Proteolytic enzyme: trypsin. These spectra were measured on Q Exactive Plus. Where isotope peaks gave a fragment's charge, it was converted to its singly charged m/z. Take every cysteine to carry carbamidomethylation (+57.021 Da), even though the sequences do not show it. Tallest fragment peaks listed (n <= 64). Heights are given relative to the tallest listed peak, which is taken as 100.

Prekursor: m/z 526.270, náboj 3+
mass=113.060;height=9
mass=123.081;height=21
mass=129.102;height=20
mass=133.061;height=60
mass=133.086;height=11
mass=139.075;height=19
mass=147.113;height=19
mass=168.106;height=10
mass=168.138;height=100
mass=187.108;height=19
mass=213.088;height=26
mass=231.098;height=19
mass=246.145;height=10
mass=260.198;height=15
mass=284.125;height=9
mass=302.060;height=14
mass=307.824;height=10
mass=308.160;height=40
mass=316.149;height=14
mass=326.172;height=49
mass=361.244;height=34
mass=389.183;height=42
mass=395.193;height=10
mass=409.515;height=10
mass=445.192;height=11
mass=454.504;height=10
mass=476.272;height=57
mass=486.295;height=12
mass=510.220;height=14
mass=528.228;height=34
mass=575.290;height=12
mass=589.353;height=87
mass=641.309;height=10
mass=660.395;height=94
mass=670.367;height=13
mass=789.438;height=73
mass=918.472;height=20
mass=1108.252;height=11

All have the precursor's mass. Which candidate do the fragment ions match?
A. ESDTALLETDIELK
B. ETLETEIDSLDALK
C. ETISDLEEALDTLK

The peptide is ETISDLEEALDTLK (C). Looking at matched b and y ions, we get 2 for A, 3 for B and 9 for C.

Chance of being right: 0.99
Peaks accounted for:
| m/z | ion |
|---|---|
| 660.395 | y6 |
| 589.353 | y5 |
| 789.438 | y7 |
| 476.272 | y4 |
| 326.172 | b3-H2O |
| 528.228 | b5-H2O |
| 361.244 | y3 |
| 213.088 | b2-H2O |
| 918.472 | y8 |
| 129.102 | y1-H2O |
| 147.113 | y1 |
| 231.098 | b2 |
| 260.198 | y2 |
| 316.149 | int(ISD) |
| 445.192 | int(SDLE) |
| 641.309 | b6-H2O |